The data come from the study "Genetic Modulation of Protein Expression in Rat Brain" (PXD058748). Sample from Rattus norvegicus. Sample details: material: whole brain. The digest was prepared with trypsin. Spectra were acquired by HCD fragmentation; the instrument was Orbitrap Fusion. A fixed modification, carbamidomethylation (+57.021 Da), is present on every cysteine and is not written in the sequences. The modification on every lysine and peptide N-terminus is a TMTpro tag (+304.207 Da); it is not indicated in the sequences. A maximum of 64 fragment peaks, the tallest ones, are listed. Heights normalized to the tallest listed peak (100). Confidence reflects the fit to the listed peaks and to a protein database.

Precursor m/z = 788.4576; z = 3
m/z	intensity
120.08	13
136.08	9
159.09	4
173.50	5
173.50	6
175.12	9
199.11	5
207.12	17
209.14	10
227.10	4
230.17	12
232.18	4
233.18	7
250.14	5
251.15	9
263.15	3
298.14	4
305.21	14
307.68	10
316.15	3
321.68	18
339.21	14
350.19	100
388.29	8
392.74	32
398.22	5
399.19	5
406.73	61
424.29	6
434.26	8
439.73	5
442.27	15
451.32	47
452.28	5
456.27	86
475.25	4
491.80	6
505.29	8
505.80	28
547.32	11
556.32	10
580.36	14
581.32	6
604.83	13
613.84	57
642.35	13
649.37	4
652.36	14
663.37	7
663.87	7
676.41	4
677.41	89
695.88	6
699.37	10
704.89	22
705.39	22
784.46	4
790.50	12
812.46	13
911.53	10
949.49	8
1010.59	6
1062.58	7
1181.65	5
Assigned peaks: 120.08 imm F, 199.11 PE-CO internal, 227.10 PE internal, 298.14 VTD-H2O internal, 305.21 tag ion, 316.15 VTD internal, 321.68 b3^2, 339.21 y3^2, 350.19 b4^2, 406.73 b5^2, 434.26 b1, 451.32 y1, 456.27 b6^2, 505.29 b2, 505.80 b7^2, 547.32 b8-H2O^2, 556.32 b8^2, 580.36 y2, 604.83 b9-H2O^2, 613.84 b9^2, 642.35 b3, 663.37 b10^2, 663.87 b10^2 M+1, 677.41 y3, 699.37 b4, 704.89 b11-H2O^2, 705.39 b11-H2O^2 M+1, 784.46 a5, 790.50 y4, 812.46 b5, 911.53 b6, 1010.59 b7
Candidate sequences: {"EAHGIVVTDVTFLPEK": 0.90}
Molecular formula: C96[13C]14H177N21[15N]4O31
Monoisotopic mass: 2362.3393 Da
Bonds covered: 14 of 15
Residues whose order the peaks leave open: T11-F12